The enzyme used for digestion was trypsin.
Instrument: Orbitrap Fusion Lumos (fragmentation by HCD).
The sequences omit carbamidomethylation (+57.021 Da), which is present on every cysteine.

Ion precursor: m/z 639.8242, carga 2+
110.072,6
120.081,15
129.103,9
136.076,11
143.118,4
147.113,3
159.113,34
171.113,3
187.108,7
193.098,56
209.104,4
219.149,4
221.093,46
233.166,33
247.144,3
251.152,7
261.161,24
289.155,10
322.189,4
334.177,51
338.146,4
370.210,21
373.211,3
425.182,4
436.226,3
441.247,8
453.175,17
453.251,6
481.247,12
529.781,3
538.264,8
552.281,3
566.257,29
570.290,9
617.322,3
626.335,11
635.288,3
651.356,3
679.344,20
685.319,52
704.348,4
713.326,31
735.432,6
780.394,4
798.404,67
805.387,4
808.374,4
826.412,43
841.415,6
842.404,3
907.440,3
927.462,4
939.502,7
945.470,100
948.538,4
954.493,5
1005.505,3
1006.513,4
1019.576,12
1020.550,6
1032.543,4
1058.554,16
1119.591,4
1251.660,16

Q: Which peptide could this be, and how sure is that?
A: GYIFIDEAHIT
How sure: high

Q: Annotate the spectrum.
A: 110.07 (H immonium); 120.08 (F immonium); 136.08 (Y immonium); 193.10 (a2); 209.10 (internal AH); 221.09 (b2); 233.17 (internal IF-CO); 251.15 (internal HI); 261.16 (internal IF); 322.19 (internal AHI); 334.18 (b3); 338.15 (internal EAH); 370.21 (y3); 441.25 (y4); 453.18 (internal DEAH); 453.25 (a4); 481.25 (b4); 529.78 (y9++); 552.28 (y5-H2O); 570.29 (y5); 685.32 (y6); 780.39 (y7-H2O); 798.40 (y7); 927.46 (y8-H2O); 945.47 (y8); 1058.55 (y9)

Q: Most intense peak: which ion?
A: The annotation at m/z 945.470 is y8, which stands for the last 8 residues (FIDEAHIT), charge 1+.

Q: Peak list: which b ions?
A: b2, b3 and b4.

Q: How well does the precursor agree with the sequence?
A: Calculated m/z: 639.8219; error: +3.6 ppm.